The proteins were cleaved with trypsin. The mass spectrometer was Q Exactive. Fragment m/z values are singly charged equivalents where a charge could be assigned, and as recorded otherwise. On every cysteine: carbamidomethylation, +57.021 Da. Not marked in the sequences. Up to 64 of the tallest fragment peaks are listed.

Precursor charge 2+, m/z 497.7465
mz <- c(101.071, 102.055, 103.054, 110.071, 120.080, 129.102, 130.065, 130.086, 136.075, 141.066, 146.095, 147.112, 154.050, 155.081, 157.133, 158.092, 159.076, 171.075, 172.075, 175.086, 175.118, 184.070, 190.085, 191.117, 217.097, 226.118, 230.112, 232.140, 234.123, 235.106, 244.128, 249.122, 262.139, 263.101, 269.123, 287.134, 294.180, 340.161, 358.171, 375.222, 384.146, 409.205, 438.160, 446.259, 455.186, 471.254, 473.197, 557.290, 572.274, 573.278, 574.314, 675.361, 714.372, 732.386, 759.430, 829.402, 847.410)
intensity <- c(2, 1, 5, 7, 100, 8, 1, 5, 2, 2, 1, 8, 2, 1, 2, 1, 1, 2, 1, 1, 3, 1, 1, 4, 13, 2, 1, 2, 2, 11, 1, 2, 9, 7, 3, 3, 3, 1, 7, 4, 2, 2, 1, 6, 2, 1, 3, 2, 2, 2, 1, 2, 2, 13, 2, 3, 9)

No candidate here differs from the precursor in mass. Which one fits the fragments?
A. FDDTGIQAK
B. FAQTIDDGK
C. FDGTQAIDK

C (FDGTQAIDK).

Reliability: 99%
Matched peaks: 101.071 = imm(Q), 120.080 = imm(F), 129.102 = y_1-H2O, 130.086 = y_1-NH3, 141.066 = GT-H2O internal, 147.112 = y_1, 159.076 = GT internal, 230.112 = TQ internal, 235.106 = a_2, 244.128 = y_2-H2O, 262.139 = y_2, 263.101 = b_2, 269.123 = GTQ-H2O internal, 287.134 = GTQ internal, 358.171 = GTQA internal, 375.222 = y_3, 446.259 = y_4, 557.290 = y_5-NH3, 574.314 = y_5, 675.361 = y_6, 714.372 = y_7-H2O, 732.386 = y_7, 829.402 = y_8-H2O, 847.410 = y_8